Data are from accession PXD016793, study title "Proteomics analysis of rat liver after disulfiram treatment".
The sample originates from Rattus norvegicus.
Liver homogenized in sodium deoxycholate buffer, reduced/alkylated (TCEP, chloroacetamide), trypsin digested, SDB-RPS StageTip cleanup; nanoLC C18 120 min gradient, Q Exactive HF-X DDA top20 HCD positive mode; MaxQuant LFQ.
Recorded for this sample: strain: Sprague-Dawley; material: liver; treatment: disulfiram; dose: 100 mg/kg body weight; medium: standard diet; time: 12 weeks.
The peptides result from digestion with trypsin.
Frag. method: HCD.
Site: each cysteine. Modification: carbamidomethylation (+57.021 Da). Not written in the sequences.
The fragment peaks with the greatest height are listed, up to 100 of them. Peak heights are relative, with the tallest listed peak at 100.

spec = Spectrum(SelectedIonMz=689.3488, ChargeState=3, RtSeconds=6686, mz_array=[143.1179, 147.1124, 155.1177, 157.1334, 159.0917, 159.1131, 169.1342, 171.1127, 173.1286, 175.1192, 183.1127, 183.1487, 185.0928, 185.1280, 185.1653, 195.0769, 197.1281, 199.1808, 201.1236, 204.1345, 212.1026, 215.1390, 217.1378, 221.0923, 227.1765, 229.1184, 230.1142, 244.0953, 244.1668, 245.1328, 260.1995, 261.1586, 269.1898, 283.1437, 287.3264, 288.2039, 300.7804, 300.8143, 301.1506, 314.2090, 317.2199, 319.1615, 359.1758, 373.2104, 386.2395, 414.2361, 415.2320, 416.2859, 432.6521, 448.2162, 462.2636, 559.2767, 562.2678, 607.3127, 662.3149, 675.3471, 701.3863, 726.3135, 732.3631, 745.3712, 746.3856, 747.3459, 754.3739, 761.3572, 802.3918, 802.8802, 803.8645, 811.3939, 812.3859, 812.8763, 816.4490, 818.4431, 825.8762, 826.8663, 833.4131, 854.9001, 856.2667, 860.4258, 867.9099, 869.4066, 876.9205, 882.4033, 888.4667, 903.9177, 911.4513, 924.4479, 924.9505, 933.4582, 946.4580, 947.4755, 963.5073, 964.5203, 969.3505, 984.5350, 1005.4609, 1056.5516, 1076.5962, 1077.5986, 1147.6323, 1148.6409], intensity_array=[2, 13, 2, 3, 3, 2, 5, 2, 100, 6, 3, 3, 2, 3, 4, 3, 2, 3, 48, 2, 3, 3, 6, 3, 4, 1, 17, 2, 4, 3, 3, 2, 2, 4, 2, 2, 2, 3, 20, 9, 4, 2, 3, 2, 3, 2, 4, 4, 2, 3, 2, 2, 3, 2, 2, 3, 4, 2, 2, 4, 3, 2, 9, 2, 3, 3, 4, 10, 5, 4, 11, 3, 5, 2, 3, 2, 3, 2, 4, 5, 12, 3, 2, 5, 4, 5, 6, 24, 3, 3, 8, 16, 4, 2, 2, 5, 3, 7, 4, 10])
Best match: TVLMNPNIASVQTNEVGLK with a calcium ion in place of two protons (+37.947 Da); the site is not settled, 0.40
Neutral mass: 2065.025 Da
Ion assignments:
* 147.1124 = y1 +K
* 260.1995 = y2 +L
* 317.2199 = y3 +G
* 159.1131 = y3^2+
* 416.2859 = y4 +V
* 754.3739 = y14^2+
* 811.3939 = y15^2+ +N
* 876.9205 = y16^2+ +M
* 933.4582 = y17^2+ +L
* 201.1236 = b2 +TV
* 314.2090 = b3 +L
* 745.3712 = y14-H2O^2+
* 802.3918 = y15-H2O^2+
* 802.8802 = y15-NH3^2+
* 867.9099 = y16-H2O^2+
* 924.4479 = y17-H2O^2+
* 924.9505 = y17-NH3^2+
* 183.1127 = b2-H2O
* 173.1286 = a2
* 143.1179 = int GL-CO
* 157.1334 = int IA-CO
* 171.1127 = int GL
* 185.1280 = int IA
* 212.1026 = int NP
* 217.1378 = int LM-CO
* 230.1142 = int QT
* 245.1328 = int LM
* 359.1758 = int LMN